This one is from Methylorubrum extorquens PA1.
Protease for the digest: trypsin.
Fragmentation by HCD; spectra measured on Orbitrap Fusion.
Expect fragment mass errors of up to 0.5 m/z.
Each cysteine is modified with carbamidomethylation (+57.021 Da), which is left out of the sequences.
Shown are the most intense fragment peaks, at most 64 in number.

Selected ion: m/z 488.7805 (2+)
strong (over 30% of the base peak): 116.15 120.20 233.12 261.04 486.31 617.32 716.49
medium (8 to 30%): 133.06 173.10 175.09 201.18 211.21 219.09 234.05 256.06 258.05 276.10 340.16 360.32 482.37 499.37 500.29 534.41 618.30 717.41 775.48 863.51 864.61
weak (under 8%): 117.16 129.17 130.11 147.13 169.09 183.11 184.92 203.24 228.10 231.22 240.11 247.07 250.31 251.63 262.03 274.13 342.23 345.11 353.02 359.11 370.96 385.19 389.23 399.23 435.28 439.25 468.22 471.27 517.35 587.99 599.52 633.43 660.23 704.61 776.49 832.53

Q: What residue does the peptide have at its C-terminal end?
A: Residue: lysine (K).

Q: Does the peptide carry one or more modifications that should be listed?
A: The answer is no.

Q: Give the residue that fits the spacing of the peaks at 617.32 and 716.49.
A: Subtraction gives 99.17, which matches the residue mass of valine (V) (99.07).

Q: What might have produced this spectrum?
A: IFVMPLEK, very strong, 99%

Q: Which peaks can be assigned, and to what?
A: 120.20 immonium F | 129.17 y1-H2O | 147.13 y1 | 233.12 a2 | 258.05 y2-H2O | 261.04 b2 | 276.10 y2 | 342.23 b3-H2O | 360.32 b3 | 389.23 y3 | 468.22 y4-H2O | 486.31 y4 | 617.32 y5 | 618.30 y5 13C | 716.49 y6 | 717.41 y6 13C | 863.51 y7 | 864.61 y7 13C